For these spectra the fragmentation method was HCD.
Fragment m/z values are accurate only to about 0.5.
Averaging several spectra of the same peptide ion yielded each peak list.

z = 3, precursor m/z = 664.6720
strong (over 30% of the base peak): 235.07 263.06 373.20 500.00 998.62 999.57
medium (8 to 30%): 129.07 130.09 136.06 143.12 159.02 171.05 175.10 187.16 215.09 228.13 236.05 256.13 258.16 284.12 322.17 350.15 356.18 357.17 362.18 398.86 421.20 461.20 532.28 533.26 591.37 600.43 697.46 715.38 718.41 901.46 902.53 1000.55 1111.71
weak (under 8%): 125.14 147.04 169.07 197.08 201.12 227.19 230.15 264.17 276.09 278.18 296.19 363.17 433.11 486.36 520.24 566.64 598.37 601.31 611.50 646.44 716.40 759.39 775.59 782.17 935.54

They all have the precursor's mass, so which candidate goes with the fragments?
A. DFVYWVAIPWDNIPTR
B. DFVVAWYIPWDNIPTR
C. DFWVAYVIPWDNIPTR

The answer is B. Count the b and y ions that match: 14 for A, 16 for B and 13 for C.

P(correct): 99%
Assignments:
- 998.62: y8
- 235.07: a2
- 999.57: y8 isotope
- 500.00: y8(2+)
- 263.06: b2
- 373.20: y3
- 600.43: y5
- 715.38: y6
- 159.02: W immonium
- 901.46: y7
- 136.06: Y immonium
- 362.18: b3
- 187.16: y3(2+)
- 258.16: y2-H2O
- 532.28: b5
- 175.10: y1
- 902.53: y7 isotope
- 1111.71: y9
- 356.18: y3-NH3
- 718.41: b6
- 461.20: b4
- 363.17: b3 isotope
- 601.31: y5 isotope
- 486.36: y4
- 716.40: y6 isotope
- 276.09: y2